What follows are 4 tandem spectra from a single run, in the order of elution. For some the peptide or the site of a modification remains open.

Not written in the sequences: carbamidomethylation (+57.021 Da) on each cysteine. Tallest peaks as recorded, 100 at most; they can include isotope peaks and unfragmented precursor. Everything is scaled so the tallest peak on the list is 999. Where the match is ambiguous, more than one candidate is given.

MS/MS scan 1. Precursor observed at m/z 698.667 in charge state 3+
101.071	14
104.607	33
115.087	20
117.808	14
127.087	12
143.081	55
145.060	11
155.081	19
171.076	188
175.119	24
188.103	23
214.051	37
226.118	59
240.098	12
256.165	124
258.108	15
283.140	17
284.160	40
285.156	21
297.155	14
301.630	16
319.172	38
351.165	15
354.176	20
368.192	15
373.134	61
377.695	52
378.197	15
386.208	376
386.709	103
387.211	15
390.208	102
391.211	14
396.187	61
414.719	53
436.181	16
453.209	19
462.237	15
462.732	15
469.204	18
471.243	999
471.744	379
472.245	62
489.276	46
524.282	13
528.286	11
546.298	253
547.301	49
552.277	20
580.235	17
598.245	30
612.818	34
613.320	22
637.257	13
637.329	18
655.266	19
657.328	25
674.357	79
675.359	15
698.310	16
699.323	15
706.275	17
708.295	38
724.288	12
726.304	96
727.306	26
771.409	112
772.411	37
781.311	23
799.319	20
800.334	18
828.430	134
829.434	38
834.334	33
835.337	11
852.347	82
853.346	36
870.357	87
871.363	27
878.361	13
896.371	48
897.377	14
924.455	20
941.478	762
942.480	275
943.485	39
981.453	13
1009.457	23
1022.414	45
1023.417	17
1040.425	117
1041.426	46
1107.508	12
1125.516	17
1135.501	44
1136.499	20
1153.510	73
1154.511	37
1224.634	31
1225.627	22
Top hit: GSP[Oxidation]GSDGPAGAP[Oxidation]GIP[Oxidation]GPQGVAGSR (prob. 30%)
Fragment annotation:
ion	m/z
y1	175.12
y3	319.17
y4	390.21
y5	489.28
y6	546.30
y7	674.36
y8	771.41
y8++	386.21
y9	828.43
y9++	414.72
y10	941.48
y10++	471.24
y13	1224.63
y13++	612.82
b2	145.06
b3	258.11
b10	799.32
b11	870.36
b13	1040.43
b14	1153.51
y6-H2O	528.29
y7-NH3	657.33
y8-NH3++	377.70
y10-NH3	924.46
y10-H2O++	462.24
y10-NH3++	462.73
b3-H2O	240.10
b9-H2O	724.29
b10-H2O	781.31
b11-H2O	852.35
b13-H2O	1022.41
b14-H2O	1135.50
a14	1125.52
internal GP-CO	127.09
internal P[Oxidation]G-CO	143.08
internal GP	155.08
internal P[Oxidation]G	171.08
internal PQ	226.12
internal GPQ	283.14
internal P[Oxidation]GI	284.16
internal QGV	285.16
internal PAGA	297.16
internal P[Oxidation]GSD	373.13
internal P[Oxidation]GPQ	396.19
internal P[Oxidation]GPQG	453.21
internal P[Oxidation]GPQGV	552.28
imm(Q)	101.07
y8-NH3++ isotope	378.20
y8++ isotope	386.71
y8++ 2nd isotope	387.21
y4 isotope	391.21
y10++ isotope	471.74
y10++ 2nd isotope	472.25
y6 isotope	547.30
y13++ isotope	613.32
y7 isotope	675.36
y8 isotope	772.41
y9 isotope	829.43
b11-H2O isotope	853.35
b11 isotope	871.36
y10 isotope	942.48
y10 2nd isotope	943.49
b13-H2O isotope	1023.42
b13 isotope	1041.43
b14-H2O isotope	1136.50
b14 isotope	1154.51
y13 isotope	1225.63

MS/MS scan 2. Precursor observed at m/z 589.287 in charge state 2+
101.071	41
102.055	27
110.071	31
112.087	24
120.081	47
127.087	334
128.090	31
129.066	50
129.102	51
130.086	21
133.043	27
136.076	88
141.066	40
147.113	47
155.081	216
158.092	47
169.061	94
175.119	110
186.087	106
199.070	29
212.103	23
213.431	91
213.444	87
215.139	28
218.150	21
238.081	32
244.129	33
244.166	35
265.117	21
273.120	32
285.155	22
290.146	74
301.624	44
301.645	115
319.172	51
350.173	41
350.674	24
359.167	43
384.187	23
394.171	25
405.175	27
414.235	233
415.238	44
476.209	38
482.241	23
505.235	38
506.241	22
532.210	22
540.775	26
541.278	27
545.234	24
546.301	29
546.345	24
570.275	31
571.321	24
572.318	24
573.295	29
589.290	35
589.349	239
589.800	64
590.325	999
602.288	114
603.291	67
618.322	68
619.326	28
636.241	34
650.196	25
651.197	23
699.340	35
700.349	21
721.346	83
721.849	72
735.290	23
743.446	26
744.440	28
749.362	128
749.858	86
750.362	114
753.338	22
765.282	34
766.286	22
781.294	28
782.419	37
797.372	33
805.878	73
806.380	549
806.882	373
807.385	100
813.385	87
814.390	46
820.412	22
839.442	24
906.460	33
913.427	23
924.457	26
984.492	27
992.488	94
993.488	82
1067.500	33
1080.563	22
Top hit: GQSGVMGFP[Oxidation]GPK (prob. 70%)
Fragment annotation:
ion	m/z
y1	147.11
y2	244.17
y4	414.24
y6	618.32
y7	749.36
y10	992.49
b2	186.09
b3	273.12
y1-H2O	129.10
y1-NH3	130.09
b2-NH3	169.06
a2	158.09
parent++	589.29
imm(Q)	101.07
imm(F)	120.08
y4 isotope	415.24
y6 isotope	619.33
y7 isotope	750.36
y10 isotope	993.49

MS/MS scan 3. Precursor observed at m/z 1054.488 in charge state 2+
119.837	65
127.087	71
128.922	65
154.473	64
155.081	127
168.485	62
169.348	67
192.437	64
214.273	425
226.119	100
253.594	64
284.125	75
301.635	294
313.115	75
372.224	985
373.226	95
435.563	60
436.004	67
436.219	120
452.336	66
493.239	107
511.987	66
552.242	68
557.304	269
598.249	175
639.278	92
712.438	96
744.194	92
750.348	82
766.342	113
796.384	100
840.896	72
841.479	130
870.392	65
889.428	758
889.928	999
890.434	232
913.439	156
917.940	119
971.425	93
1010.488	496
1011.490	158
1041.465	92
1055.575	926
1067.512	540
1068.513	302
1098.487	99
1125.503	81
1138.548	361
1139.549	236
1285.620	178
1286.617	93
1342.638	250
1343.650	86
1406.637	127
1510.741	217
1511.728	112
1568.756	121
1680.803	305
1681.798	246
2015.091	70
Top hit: GESGPP[Oxidation]GPAGFAGPP[Oxidation]GADGQPGAK (prob. 75%)
Fragment annotation:
ion	m/z
y4	372.22
y6	557.30
y10	913.44
y11	1010.49
y12	1067.51
y13	1138.55
y14	1285.62
y15	1342.64
y17	1510.74
y19	1680.80
y19++	840.90
y20++	889.43
y21++	917.94
b7	598.25
b9	766.34
b12	1041.47
b13	1098.49
b4-H2O	313.12
internal GP-CO	127.09
internal GP	155.08
internal QP	226.12
internal PP[Oxidation]GPA	436.22
internal PP[Oxidation]GPAG	493.24
y4 isotope	373.23
y20++ isotope	889.93
y20++ 2nd isotope	890.43
y11 isotope	1011.49
y12 isotope	1068.51
y13 isotope	1139.55
y14 isotope	1286.62
y15 isotope	1343.65
y19 isotope	1681.80

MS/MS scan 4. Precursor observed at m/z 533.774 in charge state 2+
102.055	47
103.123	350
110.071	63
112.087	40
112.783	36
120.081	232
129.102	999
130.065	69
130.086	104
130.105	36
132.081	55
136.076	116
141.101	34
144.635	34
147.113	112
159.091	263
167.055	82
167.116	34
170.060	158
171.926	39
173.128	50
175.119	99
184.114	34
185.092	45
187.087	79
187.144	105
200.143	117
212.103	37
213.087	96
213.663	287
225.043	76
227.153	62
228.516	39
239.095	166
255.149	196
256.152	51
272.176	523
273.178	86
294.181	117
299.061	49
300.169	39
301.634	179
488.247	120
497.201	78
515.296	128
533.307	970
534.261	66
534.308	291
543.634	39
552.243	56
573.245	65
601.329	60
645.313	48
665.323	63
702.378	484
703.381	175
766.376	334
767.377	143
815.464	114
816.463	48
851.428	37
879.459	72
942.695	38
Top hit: WITIM[Oxidation]TER via the M+1 peak (prob. 85%)
Calculated mass: 1064.5325 Da; Share of listed intensity explained: 31%; Residues whose order the peaks leave open: M5-E7
Fragment annotation:
ion	m/z
y1	175.12
y4	552.24
y5	665.32
y6	766.38
y7	879.46
b2	300.17
y4-CH4SO	488.25
y5-CH4SO	601.33
y6-CH4SO	702.38
y7-CH4SO	815.46
a2	272.18
imm(E)	102.06
imm(R-NH3)	112.09
imm(W)	159.09
a2 isotope	273.18
y6-CH4SO isotope	703.38
y6 isotope	767.38
y7-CH4SO isotope	816.46

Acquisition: The sample under study is from Xenopus laevis. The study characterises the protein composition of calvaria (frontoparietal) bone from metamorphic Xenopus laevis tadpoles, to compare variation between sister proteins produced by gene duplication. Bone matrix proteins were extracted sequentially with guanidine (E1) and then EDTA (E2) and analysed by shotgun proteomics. Sample details: material: calvaria bone (frontoparietal); time: stage NF60 (metamorphic tadpole). Proteolysis was carried out with trypsin. Spectra were acquired by HCD fragmentation; the instrument was Q Exactive HF-X.